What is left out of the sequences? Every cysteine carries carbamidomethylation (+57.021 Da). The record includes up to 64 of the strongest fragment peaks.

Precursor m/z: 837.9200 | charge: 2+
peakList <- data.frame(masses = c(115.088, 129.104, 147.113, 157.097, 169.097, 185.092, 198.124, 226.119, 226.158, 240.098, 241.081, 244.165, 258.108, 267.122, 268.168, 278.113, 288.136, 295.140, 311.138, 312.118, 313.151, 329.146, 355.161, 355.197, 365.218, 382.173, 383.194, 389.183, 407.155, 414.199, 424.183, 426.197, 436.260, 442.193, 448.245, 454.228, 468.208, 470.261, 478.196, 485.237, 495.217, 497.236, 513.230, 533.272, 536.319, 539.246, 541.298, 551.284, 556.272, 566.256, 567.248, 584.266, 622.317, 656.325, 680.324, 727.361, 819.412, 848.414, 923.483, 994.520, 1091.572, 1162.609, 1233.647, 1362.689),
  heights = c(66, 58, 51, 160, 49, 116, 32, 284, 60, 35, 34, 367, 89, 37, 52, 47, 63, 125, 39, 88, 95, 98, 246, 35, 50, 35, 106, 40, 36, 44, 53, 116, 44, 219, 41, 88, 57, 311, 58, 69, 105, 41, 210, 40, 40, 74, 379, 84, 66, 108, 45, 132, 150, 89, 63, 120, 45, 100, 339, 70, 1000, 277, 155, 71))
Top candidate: SPQEAAPAPVADAPEPK
Confidence: 0.99
PTMs: none; Calculated monoisotopic mass: 1673.8261 Da; Intensity explained: 81%; Bond coverage: 13 of 16; Observed mass: 1673.825 Da
Peak labels: 147.113 -> y1, 157.097 -> a2, 169.097 -> internal AP, 185.092 -> b2, 198.124 -> internal PQ-CO, 226.119 -> internal PQ, 240.098 -> internal QE-H2O, 244.165 -> y2, 258.108 -> internal QE, 295.140 -> b3-H2O, 313.151 -> b3, 329.146 -> internal QEA, 355.161 -> internal PQE, 355.197 -> y3-H2O, 365.218 -> internal PAPV, 383.194 -> internal PVAD, 414.199 -> a4, 424.183 -> b4-H2O, 426.197 -> internal PQEA, 442.193 -> b4, 454.228 -> internal PVADA, 470.261 -> y4, 485.237 -> a5, 495.217 -> b5-H2O, 497.236 -> internal PQEAA, 513.230 -> b5, 541.298 -> y5, 551.284 -> internal PAPVAD, 556.272 -> a6, 566.256 -> b6-H2O, 584.266 -> b6, 656.325 -> y6, 727.361 -> y7, 923.483 -> y9, 994.520 -> y10, 1091.572 -> y11, 1162.609 -> y12, 1233.647 -> y13, 1362.689 -> y14

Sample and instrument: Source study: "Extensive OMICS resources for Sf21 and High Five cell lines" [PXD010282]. The study covers Spodoptera frugiperda and Trichoplusia ni. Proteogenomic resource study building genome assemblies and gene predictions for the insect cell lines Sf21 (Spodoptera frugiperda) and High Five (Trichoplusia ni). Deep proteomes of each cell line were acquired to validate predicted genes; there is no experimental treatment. Experimental condition: strain: Sf21; material: cells; extract: tryptic peptides, high pH reversed-phase prefractionated; method: MaxQuant Andromeda peak list, HCD FTMS. The peptides result from digestion with trypsin. Note that fragments of known charge are reported as if singly charged.